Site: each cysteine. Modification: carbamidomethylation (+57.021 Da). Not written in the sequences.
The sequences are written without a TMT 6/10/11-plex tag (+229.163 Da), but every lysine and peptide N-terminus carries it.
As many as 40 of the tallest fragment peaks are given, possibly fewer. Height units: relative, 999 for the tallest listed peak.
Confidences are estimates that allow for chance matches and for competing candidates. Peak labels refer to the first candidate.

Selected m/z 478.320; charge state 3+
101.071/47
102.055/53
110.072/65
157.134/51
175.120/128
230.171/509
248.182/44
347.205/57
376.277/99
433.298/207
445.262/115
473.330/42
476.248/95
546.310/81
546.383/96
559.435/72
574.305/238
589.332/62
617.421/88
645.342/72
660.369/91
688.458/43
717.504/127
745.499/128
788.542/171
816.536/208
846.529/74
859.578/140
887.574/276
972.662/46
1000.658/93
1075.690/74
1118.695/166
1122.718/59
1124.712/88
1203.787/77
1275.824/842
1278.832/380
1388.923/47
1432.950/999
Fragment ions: y1 +K at 376.277, y2 +G at 433.298, y3 +L at 546.383, y4 +A at 617.421, y5 +A at 688.458, y7 +GT at 846.529, b3 +KGT at 745.499, b4 +A at 816.536, b5 +A at 887.574, b6 +L at 1000.658, a1 at 559.435, a3 at 717.504, a4 at 788.542, a5 at 859.578, a6 at 972.662, precursor at 1432.950, tag ion at 230.171
Best match: KGTAALGK - 0.99
Elemental formula: C56[13C]12H120N13[15N]3O16 | Monoisotopic mass: 1431.9382 Da | Matched intensity: 53% | Source protein: DNA polymerase delta subunit 3 (POLD3, Q15054)

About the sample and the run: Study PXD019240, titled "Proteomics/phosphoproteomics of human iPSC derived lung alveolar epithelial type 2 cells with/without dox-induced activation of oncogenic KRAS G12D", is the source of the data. The origin of the sample is Homo sapiens. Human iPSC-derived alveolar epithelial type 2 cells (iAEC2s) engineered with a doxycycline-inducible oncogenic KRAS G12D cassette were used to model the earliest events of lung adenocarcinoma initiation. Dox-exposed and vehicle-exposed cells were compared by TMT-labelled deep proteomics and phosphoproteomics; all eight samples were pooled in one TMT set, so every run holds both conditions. Conditions of this sample: strain: iPSC line with NKX2-1 GFP and SFTPC tdTomato reporters; material: iPSC-derived alveolar epithelial type 2 cells; genotype: doxycycline-inducible KRAS G12D in AAVS1; extract: whole proteome; tmt mix: doxycycline vs vehicle. The digest was prepared with trypsin. For these measurements the instrument was Q Exactive HF-X. Charge deconvolution was applied to those fragments whose charge was readable.